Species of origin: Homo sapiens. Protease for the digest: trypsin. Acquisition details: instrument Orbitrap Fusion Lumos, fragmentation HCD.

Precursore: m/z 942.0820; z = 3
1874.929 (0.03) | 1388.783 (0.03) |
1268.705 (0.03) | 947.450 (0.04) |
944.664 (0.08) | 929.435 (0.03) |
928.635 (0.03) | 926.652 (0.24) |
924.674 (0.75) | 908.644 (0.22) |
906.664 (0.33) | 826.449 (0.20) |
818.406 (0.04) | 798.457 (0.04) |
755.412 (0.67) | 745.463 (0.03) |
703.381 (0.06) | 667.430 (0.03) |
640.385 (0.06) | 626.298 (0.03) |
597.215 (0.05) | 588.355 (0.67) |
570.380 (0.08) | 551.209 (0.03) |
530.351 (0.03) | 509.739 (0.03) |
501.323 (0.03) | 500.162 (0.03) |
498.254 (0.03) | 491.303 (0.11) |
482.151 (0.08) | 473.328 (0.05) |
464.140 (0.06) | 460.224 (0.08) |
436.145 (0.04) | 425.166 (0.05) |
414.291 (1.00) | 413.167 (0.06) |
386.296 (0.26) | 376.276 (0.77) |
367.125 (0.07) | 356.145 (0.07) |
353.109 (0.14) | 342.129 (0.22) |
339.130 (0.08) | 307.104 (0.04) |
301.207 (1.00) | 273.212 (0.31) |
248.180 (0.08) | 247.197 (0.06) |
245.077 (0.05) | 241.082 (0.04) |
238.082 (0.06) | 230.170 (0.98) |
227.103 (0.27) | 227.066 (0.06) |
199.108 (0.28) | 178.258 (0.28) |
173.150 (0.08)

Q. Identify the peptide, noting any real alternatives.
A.
#1 (+229.16)-AIPEDAIPEES(+79.97)GDEDEDDPDK(+229.16) (0.99)

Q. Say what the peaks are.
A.
414.291: b2
301.207: b1
230.170: intact tag
376.276: y1
755.412: b5
588.355: y3
273.212: a1
199.108: internal PE-28
227.103: internal PE
386.296: a2
342.129: internal PED
826.449: b6
491.303: y2
356.145: internal PEE
703.381: y4
640.385: b4
227.066: internal ED-18
413.167: internal PEDA
245.077: internal ED
798.457: a6
818.406: y5
947.450: y6
929.435: y6-18

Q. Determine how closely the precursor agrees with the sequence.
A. The calculated value is m/z 942.0828, and the resulting error is -0.8 ppm.

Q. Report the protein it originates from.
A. Histone deacetylase 1 (HDAC1, Q13547), residues 383 to 403.